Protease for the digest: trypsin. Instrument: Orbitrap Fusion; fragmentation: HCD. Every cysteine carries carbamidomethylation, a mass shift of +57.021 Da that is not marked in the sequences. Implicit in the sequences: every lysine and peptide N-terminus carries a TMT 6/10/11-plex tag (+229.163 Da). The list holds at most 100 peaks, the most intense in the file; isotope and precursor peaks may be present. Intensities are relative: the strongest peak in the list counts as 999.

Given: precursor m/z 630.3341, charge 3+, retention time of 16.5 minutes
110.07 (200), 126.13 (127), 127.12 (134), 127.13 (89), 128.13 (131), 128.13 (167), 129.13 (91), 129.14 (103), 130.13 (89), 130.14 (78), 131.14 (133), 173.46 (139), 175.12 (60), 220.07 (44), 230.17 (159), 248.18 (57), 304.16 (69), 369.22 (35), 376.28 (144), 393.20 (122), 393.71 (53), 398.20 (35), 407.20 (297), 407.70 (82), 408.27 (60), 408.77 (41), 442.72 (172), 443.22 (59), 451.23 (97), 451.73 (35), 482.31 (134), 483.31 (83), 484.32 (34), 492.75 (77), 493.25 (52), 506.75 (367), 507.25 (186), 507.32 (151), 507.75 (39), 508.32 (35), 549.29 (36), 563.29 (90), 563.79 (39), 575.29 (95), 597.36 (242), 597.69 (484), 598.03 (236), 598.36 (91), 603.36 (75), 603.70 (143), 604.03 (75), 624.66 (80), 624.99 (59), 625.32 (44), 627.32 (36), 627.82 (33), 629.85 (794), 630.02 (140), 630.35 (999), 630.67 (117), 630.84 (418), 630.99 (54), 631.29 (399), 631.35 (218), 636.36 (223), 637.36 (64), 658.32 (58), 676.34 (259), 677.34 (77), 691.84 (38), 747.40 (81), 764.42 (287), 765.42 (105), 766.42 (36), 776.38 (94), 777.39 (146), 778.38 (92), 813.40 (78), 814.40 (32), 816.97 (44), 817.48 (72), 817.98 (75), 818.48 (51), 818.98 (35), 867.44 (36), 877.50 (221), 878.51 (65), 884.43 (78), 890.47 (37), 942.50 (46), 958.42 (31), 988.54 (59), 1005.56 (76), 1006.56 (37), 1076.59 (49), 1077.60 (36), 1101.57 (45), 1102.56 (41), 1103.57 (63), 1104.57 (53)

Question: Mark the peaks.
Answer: {"376.28": "y1", "507.32": "y2", "636.36": "y3", "764.42": "y4", "877.50": "y5", "1005.56": "y6", "1076.59": "y7", "575.29": "b3", "676.34": "b4", "813.40": "b5", "407.20": "b5++", "884.43": "b6", "442.72": "b6++", "506.75": "b7++", "563.29": "b8++", "627.32": "b9++", "691.84": "b10++", "747.40": "y4-NH3", "988.54": "y6-NH3", "658.32": "b4-H2O", "398.20": "b5-H2O++", "624.66": "precursor-NH3+++", "110.07": "imm(H)", "230.17": "tag ion", "126.13": "tag reporter", "127.12": "tag reporter", "127.13": "tag reporter", "128.13": "tag reporter", "128.13": "tag reporter", "129.13": "tag reporter", "129.14": "tag reporter", "130.13": "tag reporter", "130.14": "tag reporter", "131.14": "tag reporter", "407.70": "b5++ 13C", "443.22": "b6++ 13C", "507.25": "b7++ 13C", "507.75": "b7++ 13C2", "508.32": "y2 13C", "563.79": "b8++ 13C", "624.99": "precursor-NH3+++ 13C", "625.32": "precursor-NH3+++ 13C2", "627.82": "b9++ 13C", "637.36": "y3 13C", "677.34": "b4 13C", "765.42": "y4 13C", "766.42": "y4 13C2", "814.40": "b5 13C", "878.51": "y5 13C", "1006.56": "y6 13C", "1077.60": "y7 13C"}

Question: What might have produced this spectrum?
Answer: DTETHAQLQEMK
Reliability: high